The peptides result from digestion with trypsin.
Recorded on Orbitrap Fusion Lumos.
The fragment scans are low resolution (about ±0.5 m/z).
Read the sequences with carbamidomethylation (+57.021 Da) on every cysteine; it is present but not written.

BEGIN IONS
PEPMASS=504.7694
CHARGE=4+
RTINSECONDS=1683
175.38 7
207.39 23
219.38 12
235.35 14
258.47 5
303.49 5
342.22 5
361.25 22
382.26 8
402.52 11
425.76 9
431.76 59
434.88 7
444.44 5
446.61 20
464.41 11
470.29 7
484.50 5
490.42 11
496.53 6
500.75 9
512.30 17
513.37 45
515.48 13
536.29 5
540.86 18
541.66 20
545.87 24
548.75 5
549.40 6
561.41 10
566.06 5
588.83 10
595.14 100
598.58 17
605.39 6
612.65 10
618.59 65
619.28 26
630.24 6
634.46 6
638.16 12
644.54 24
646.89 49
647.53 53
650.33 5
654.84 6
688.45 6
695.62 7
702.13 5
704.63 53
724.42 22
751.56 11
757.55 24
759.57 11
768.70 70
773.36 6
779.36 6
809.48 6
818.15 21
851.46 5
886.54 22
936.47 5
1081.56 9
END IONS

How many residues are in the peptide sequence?
Its length is 17 residues.

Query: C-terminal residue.
Arginine, R.

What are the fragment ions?
- y4, 515.48
- y4++, 258.47
- y5, 644.54
- y6, 757.55
- y7, 886.54
- y8++, 512.30
- y9++, 540.86
- y9+++, 361.25
- y10++, 598.58
- y11++, 646.89
- y11+++, 431.76
- y12++, 704.63
- y13++, 768.70
- y14++, 818.15
- y14+++, 545.87
- y15+++, 595.14
- y16+++, 618.59
- b3, 382.26
- b6, 724.42
- b8, 936.47
- b13++, 751.56
- y11-H2O++, 638.16
- y12-H2O++, 695.62
- y13-H2O++, 759.57

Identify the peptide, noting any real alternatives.
- YAFVKDPDGHEIEIVKR (0.99)

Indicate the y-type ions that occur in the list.
y4, y5, y6, y7, y8, y9, y10, y11, y12, y13, y14, y15 and y16.

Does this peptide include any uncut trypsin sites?
Yes, 2; the enzyme did not cut after K5 and K16.